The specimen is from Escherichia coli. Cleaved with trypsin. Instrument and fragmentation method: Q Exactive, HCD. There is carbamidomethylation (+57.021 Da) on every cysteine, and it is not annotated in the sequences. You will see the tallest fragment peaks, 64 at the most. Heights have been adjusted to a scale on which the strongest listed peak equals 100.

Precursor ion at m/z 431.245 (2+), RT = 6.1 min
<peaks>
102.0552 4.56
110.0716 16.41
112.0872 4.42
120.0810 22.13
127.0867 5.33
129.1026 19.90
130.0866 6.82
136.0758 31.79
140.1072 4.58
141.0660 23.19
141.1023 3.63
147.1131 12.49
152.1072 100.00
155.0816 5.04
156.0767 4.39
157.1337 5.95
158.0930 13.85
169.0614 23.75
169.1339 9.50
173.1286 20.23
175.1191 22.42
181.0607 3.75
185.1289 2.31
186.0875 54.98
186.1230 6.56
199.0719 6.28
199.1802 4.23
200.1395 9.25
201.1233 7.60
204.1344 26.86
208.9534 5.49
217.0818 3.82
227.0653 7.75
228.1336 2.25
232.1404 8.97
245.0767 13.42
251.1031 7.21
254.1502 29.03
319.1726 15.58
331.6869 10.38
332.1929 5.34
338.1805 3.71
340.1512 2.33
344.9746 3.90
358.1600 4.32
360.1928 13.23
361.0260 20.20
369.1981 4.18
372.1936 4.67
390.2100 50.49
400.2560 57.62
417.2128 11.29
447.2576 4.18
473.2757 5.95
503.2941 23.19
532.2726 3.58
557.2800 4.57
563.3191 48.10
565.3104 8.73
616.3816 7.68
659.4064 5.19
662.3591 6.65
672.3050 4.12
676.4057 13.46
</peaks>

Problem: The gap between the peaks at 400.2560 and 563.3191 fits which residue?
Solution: Measured gap 163.0631 versus residue mass 163.0633: a match to tyrosine (Y).

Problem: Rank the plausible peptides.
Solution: ANIYK[Crotonyl]GK 99%

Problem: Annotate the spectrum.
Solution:
400.2560  y3
186.0875  b2
563.3191  y4
136.0758  imm Y
204.1344  y2
169.0614  b2-NH3
129.1026  y1-H2O
158.0930  a2
676.4057  y5
147.1131  y1
417.2128  internal YK[Crotonyl]G
130.0866  y1-NH3
186.1230  y2-H2O
473.2757  internal IYK[Crotonyl]